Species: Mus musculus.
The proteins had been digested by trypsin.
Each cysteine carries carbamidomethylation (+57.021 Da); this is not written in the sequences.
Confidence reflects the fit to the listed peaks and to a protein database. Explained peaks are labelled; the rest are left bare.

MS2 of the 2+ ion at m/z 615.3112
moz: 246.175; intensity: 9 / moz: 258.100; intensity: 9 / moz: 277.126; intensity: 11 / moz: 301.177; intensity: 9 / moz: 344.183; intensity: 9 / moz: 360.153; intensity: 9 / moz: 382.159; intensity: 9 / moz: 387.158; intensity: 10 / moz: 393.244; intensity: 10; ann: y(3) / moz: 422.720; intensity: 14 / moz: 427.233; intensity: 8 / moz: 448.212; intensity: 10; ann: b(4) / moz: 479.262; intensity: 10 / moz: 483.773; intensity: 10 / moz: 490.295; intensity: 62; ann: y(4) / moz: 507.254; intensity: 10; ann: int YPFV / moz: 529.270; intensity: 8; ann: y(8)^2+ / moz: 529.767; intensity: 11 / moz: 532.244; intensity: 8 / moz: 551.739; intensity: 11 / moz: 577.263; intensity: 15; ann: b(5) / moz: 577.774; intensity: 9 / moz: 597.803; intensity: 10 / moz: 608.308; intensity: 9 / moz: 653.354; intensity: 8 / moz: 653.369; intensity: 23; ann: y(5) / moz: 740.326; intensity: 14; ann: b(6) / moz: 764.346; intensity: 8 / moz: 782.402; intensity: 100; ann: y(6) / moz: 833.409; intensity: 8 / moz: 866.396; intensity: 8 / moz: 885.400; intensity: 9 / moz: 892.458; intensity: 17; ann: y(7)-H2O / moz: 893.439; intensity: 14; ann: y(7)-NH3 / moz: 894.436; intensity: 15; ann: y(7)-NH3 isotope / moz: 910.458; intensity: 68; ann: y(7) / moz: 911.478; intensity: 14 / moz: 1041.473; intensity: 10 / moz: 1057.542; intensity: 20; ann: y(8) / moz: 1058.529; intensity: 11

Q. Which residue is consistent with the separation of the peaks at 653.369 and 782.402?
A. The gap equals 129.033 and corresponds to glutamate (E), which has a residue mass of 129.043.

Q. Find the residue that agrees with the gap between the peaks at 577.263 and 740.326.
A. The peaks are 163.063 apart, matching tyrosine (Y) with residue mass 163.063.

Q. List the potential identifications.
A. ATFQEYPFVK
Est. probability: 99%